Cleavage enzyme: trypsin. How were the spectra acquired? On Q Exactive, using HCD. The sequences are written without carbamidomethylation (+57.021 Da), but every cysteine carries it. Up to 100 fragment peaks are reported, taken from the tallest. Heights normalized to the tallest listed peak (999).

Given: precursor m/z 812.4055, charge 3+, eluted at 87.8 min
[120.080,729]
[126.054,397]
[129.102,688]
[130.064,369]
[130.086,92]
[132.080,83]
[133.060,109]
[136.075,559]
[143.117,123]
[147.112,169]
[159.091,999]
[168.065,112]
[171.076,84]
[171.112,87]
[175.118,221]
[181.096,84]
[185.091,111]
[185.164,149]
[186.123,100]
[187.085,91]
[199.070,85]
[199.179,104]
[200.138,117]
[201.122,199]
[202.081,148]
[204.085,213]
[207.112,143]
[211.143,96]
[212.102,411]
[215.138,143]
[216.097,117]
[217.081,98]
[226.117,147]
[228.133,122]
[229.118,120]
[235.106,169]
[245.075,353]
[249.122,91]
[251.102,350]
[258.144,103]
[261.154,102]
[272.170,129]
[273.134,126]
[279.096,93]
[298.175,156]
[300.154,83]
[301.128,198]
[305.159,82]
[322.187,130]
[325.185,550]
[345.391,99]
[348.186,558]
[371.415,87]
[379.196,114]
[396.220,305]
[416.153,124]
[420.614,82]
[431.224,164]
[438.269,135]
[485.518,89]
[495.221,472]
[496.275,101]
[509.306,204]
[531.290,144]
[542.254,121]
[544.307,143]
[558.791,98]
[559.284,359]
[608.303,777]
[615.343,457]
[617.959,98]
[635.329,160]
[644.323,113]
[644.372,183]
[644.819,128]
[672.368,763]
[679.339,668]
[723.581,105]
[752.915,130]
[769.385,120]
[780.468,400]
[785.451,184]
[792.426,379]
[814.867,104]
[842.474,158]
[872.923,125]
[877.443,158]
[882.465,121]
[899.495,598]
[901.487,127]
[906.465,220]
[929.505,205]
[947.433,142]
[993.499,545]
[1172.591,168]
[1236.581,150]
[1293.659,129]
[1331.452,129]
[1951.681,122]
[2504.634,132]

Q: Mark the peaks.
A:
y1 +K	147.11
y2 +N	261.15
y3 +S	348.19
y4 +M[Oxidation]	495.22
y5 +L	608.30
y6 +A	679.34
y7 +L	792.43
y8 +N	906.47
y9 +S	993.50
y11 +DQ	1236.58
b2 +IP	211.14
b3 +N	325.19
b4 +L	438.27
b5 +A	509.31
b6 +Y	672.37
b7 +I	785.45
b8 +N	899.50
y1-H2O	129.10
y1-NH3	130.09
y4-CH4SO	431.22
y5-CH4SO	544.31
y6-CH4SO	615.34
y8-CH4SO	842.47
y9-CH4SO	929.51
y11-CH4SO	1172.59
b8-NH3	882.47
a6	644.37
internal-PNLA	396.22
internal-WND	416.15
internal-PNLAY	559.28
imm Y	136.08
imm W	159.09

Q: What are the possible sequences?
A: IPNLAYINWNDQSNLALM[Oxidation]SNK
Confidence: almost certain

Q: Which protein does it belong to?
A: Nucleoporin NUP82 (NUP82, P40368), residues 423 to 443.